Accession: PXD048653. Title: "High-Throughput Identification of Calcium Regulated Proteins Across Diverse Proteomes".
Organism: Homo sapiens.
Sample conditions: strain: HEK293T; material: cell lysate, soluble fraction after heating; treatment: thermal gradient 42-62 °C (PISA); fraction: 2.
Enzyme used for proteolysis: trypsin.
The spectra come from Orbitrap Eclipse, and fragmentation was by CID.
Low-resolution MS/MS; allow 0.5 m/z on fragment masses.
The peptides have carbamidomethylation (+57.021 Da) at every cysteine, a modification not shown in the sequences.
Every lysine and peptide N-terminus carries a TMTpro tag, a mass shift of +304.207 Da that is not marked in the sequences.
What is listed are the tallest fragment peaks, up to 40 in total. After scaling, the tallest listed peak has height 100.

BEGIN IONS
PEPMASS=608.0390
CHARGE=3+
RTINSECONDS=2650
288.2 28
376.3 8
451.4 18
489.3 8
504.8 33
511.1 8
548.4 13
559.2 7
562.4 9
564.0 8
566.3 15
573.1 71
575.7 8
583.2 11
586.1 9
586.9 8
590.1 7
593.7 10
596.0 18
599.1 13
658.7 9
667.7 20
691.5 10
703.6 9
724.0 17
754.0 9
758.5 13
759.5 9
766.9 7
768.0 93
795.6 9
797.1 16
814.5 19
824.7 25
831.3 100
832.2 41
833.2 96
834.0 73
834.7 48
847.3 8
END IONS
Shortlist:
1. ALSKPGTAAELR | 99%
Mods: only the fixed ones
Formula: C68[13C]14H142N18[15N]4O23
Calculated mass: 1821.0969 Da
Mass error: -1.0 ppm
Matched intensity: 37%
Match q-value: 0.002
Neutral mass: 1821.095 Da
Peak labels:
288.2  y2
376.3  b1
489.3  b2
504.8  b4 2+
548.4  a3
559.2  y5
573.1  b6-H2O 2+
667.7  y10 2+ or b8 2+
703.6  b9 2+
724.0  y11 2+
768.0  b10 2+
814.5  y8
824.7  b11 2+